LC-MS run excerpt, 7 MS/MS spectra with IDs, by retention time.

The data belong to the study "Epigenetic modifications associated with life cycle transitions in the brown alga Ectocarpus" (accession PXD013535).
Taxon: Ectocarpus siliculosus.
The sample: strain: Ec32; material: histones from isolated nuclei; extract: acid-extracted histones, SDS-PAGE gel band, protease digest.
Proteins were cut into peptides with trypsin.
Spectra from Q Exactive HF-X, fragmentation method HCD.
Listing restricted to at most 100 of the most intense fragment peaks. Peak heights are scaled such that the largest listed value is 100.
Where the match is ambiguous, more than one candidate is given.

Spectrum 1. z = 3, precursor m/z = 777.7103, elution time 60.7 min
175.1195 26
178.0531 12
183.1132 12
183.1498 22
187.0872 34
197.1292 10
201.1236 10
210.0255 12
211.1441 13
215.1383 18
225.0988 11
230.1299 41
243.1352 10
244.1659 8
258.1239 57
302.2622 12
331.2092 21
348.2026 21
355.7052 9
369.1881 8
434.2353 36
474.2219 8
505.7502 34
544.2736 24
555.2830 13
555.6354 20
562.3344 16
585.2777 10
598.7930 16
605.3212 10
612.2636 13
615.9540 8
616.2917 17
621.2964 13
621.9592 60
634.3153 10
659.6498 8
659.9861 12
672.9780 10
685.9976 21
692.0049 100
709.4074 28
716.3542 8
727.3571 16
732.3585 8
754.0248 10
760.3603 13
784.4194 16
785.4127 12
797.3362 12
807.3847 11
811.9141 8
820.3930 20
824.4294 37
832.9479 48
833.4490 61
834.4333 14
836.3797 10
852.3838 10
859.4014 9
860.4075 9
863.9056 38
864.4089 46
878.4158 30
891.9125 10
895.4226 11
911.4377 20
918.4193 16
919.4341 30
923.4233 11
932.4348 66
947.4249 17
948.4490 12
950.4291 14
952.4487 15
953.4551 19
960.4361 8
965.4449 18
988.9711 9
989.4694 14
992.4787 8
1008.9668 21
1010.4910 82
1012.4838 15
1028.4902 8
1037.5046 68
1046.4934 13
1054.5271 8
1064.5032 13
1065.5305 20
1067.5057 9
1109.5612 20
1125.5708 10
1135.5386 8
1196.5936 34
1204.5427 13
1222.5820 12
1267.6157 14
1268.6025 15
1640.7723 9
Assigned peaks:
175.1195 y1
434.2353 y4
562.3344 y5
709.4074 y6
824.4294 y7
953.4551 y8
1010.4910 y9
505.7502 y9^2
1109.5612 y10
555.2830 y10^2
1196.5936 y11
598.7930 y11^2
1267.6157 y12
634.3153 y12^2
727.3571 y13^2
820.3930 y15^2
863.9056 y16^2
932.4348 y17^2
988.9711 y18^2
659.6498 y18^3
1037.5046 y19^2
692.0049 y19^3
258.1239 b2
605.3212 b5
878.4158 b8
1064.5032 b9
1135.5386 b10
1222.5820 b11
1028.4902 b19^2
992.4787 y9-H2O
923.4233 y17-H2O^2
860.4075 b8-H2O
1046.4934 b9-H2O
1204.5427 b11-H2O
230.1299 a2
183.1498 PL-CO internal
211.1441 PL internal
225.0988 HS internal
348.2026 PLH internal
621.2964 PLHSGE internal
659.9861 y18^3 isotope
864.4089 y16^2 isotope
989.4694 y18^2 isotope
Best match: AWPLHSGEWASVGEDFKGTTR
Match probability: 99%
Could also be: none
Modified residues: none; Protein match: Plastid lipid-associated protein/fibrillin conserved domain-containing protein (Esi_0033_0059, D7FXJ9)

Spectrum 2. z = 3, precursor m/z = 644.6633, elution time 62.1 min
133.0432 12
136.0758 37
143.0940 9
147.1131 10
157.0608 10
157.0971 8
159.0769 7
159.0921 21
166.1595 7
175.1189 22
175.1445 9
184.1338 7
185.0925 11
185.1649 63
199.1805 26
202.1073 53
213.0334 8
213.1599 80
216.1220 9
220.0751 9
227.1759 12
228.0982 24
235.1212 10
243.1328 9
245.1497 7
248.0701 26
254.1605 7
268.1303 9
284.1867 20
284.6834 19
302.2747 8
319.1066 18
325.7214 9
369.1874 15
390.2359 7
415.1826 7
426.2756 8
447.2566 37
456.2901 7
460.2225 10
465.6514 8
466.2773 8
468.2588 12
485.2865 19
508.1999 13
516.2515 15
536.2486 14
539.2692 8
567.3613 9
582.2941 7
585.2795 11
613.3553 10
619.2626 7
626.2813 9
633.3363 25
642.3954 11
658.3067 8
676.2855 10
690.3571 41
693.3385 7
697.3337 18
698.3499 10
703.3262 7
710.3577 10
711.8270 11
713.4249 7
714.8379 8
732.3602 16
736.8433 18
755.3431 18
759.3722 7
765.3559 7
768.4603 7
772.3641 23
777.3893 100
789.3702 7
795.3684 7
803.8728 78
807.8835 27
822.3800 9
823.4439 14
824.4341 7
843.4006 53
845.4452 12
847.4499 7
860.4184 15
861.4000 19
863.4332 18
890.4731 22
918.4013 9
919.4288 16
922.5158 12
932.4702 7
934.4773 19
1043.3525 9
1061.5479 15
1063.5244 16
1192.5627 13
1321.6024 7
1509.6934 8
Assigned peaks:
175.1189 y1
466.2773 y3
613.3553 y4
863.4332 y6
934.4773 y7
1063.5244 y8
1192.5627 y9
1321.6024 y10
711.8270 y11^2
1509.6934 y12
755.3431 y12^2
803.8728 y13^2
536.2486 y13^3
860.4184 y14^2
213.1599 b2
759.3722 y5-NH3
845.4452 y6-H2O
703.3262 y11-NH3^2
795.3684 y13-NH3^2
185.1649 a2
415.1826 PSTE internal
136.0758 imm(Y)
Best match: VLIPSTEEEASYFYKR
Match probability: 99%
Could also be: none
Modified residues: none; Protein match: Mannitol 1-phosphate dehydrogenase, partial (MPDH3, D7G793)

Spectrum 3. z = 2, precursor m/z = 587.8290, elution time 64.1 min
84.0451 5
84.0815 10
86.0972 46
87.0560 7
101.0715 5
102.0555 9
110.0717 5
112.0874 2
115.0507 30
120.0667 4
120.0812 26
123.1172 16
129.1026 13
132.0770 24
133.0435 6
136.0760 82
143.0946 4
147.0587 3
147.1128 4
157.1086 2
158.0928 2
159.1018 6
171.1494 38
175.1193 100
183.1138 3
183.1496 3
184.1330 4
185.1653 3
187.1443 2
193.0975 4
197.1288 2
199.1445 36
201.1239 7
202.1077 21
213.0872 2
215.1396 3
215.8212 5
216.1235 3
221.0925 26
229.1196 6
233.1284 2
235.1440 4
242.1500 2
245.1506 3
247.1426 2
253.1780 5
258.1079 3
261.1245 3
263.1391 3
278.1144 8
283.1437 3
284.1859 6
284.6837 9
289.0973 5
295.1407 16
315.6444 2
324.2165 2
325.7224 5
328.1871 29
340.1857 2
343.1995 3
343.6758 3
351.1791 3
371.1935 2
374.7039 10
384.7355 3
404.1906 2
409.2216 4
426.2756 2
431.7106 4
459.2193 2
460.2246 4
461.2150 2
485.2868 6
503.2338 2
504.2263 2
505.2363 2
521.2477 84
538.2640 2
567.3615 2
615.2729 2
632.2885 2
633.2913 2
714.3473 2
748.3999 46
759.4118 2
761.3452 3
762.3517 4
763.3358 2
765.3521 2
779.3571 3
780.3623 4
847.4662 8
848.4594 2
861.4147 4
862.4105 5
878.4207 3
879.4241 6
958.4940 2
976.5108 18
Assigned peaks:
175.1193 y1
409.2216 y3
538.2640 y4
748.3999 y6
374.7039 y6^2
847.4662 y7
976.5108 y8
199.1445 b2
328.1871 b3
157.1086 y1-H2O
158.0928 y1-NH3
958.4940 y8-H2O
171.1494 a2
340.1857 PLE internal
84.0451 imm(E-H2O)
86.0972 imm(L/I)
102.0555 imm(E)
112.0874 imm(R-NH3)
120.0812 imm(F)
Best match: VVEVPLESFR
Match probability: 95%
Could also be: none
Modified residues: none; Protein match: Calcium/calmodulin-dependent protein kinase IV (PK, D8LEH8)

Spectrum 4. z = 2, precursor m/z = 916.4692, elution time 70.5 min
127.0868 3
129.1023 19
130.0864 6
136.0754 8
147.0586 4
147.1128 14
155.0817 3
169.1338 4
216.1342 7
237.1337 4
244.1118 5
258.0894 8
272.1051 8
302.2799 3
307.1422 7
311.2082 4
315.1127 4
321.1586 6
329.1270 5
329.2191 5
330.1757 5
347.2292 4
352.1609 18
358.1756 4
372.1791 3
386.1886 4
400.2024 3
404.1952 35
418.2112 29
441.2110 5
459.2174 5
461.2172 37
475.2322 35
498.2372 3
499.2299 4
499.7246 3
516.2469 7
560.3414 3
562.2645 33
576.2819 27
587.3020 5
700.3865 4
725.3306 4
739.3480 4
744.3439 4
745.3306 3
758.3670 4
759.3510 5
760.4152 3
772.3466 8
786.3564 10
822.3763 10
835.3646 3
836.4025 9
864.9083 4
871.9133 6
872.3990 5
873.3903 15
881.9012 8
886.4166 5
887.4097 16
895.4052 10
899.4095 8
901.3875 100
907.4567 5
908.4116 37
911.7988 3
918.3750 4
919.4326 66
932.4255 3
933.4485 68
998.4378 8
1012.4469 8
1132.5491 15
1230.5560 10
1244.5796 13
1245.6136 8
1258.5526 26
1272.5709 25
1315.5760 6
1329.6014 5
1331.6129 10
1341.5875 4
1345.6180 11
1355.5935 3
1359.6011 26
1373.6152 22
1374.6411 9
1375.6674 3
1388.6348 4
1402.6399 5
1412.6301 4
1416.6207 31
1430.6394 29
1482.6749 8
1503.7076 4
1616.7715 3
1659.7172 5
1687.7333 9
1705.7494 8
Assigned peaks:
147.1128 y1
347.2292 y3
560.3414 y6
760.4152 y8
1132.5491 y12
1245.6136 y13
1503.7076 y15
1616.7715 y16
216.1342 b2
329.2191 b3
587.3020 b5
700.3865 b6
1272.5709 b12
129.1023 y1-H2O
130.0864 y1-NH3
311.2082 b3-H2O
907.4567 p-H2O^2
Best match: SKLEELGEDAAEAAASLK
Match probability: 90%
Could also be: none
Modified residues: none; Protein match: Uncharacterized protein (Esi_0211_0025, D7FR78)

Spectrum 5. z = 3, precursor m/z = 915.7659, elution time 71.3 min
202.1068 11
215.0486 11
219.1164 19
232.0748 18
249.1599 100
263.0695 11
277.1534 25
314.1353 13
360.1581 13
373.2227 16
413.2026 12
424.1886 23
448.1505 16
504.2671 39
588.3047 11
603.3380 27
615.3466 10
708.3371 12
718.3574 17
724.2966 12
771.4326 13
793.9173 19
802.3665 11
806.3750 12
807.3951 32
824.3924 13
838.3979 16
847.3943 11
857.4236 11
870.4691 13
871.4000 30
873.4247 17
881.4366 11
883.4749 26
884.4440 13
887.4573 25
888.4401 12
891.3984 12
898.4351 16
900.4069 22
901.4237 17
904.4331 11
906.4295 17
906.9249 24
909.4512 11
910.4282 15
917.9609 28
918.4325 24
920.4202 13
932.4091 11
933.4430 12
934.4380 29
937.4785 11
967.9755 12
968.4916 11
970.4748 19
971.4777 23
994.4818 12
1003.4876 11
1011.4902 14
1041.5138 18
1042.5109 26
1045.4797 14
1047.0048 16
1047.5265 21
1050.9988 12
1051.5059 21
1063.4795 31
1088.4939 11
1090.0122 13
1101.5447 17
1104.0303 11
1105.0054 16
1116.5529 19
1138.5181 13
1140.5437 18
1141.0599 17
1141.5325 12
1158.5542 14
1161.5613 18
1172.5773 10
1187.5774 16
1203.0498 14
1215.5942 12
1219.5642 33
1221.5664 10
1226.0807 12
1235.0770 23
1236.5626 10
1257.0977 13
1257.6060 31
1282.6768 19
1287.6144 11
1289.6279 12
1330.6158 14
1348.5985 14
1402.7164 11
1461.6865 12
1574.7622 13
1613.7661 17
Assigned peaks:
504.2671 y4
603.3380 y5
718.3574 y6
847.3943 y7
934.4380 y8
1063.4795 y9
1219.5642 y11
1348.5985 y12
1461.6865 y13
967.9755 y17^2
1011.4902 y18^2
1047.0048 y19^2
1104.0303 y20^2
1161.5613 y21^2
1235.0770 y22^2
277.1534 b2
424.1886 b3
724.2966 b6
906.4295 b16^2
1045.4797 y9-H2O
1330.6158 y12-H2O
1226.0807 y22-H2O^2
249.1599 a2
373.2227 PFK internal
448.1505 M[+15.9949]DNA internal
615.3466 PFKLE internal
906.9249 b16^2 isotope
Best match: YIM[+15.9949]DNASTPFKLEGVESEDVKDEL
Match probability: 99%
Could also be: none
Modified residues: oxidation on M3; Protein match: Protein disulfide-isomerase (Pdi3, D7FM90)

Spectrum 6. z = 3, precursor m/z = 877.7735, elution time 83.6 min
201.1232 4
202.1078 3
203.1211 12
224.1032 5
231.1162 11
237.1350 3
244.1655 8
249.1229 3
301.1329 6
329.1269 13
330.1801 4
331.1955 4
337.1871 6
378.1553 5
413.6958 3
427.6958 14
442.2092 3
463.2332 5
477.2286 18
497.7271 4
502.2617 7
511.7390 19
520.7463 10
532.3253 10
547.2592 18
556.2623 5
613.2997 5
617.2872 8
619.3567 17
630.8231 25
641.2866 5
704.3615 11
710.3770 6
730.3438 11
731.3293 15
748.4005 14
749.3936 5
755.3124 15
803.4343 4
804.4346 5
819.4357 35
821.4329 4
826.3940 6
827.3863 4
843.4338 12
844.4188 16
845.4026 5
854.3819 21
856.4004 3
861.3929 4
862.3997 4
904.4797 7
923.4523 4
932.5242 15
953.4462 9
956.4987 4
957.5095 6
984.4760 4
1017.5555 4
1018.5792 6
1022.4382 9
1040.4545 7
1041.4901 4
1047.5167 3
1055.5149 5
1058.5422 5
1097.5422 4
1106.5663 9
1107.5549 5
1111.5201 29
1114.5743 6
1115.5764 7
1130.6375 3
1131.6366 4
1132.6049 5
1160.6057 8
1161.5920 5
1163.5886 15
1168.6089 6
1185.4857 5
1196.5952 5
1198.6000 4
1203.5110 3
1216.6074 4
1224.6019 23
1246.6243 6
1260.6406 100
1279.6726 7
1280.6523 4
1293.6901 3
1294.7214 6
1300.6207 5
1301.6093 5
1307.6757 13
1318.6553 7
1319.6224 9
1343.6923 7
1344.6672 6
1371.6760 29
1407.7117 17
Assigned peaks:
532.3253 y4
619.3567 y5
1106.5663 y9
1163.5886 y10
1260.6406 y11
630.8231 y11^2
1407.7117 y12
704.3615 y12^2
755.3124 b7
378.1553 b7^2
854.3819 b8
427.6958 b8^2
953.4462 b9
477.2286 b9^2
520.7463 b10^2
1111.5201 b11
556.2623 b11^2
1224.6019 b12
1371.6760 b13
511.7390 b10-H2O^2
1047.5167 b11-CH4SO
547.2592 b11-H2O^2
1160.6057 b12-CH4SO
1307.6757 b13-CH4SO
1041.4901 b20-H2O^2
Best match: RYSSGGM[+15.9949]VVSALFPGC[+57.0215]IAE[+14.0157]SPLFR
Match probability: 85%
Could also be: something else (prob. 15%)
Modified residues: oxidation on M7, carbamidomethylation on C16 and methylation on E19; Protein match: protochlorophyllide reductase (POR, D8LBZ8)

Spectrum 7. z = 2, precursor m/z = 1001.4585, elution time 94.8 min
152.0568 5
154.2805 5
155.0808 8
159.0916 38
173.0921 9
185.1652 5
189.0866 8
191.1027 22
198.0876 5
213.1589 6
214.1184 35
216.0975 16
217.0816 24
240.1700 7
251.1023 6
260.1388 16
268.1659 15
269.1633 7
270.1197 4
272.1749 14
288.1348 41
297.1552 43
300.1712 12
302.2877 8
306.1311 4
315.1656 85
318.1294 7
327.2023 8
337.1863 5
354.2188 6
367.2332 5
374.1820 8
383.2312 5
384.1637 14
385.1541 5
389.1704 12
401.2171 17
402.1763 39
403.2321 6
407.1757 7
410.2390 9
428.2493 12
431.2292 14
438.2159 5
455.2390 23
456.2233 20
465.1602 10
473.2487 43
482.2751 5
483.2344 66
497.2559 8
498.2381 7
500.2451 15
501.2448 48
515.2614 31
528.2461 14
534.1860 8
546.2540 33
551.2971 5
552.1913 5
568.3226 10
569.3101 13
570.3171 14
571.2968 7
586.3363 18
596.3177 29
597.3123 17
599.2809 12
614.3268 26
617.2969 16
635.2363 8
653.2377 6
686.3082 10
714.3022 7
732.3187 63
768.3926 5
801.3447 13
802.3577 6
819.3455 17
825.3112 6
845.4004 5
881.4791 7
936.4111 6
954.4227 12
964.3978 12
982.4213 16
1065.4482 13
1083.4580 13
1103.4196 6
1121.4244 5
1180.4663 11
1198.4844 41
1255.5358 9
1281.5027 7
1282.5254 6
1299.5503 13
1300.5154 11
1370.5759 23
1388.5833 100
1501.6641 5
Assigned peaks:
191.1027 y2
306.1311 y3
407.1757 y4
1121.4244 y10
1388.5833 y13
1501.6641 y14
214.1184 b2
315.1656 b3
501.2448 b4
614.3268 b5
881.4791 b8
173.0921 y2-H2O
389.1704 y4-H2O
1103.4196 y10-H2O
1370.5759 y13-H2O
297.1552 b3-H2O
483.2344 b4-H2O
596.3177 b5-H2O
473.2487 a4
586.3363 a5
268.1659 IPG internal
318.1294 TDT internal
384.1637 NTW-H2O internal
401.2171 TWI internal
402.1763 NTW internal
431.2292 PGIY internal
465.1602 YDAD internal
515.2614 NTWI internal
546.2540 PGIYD internal
159.0916 imm(W)
Best match: VNTWIPGIYDADSYTDTA
Match probability: 99%
Could also be: none
Modified residues: none; Protein match: Uncharacterized protein (Esi_0002_0150, D7FQ44)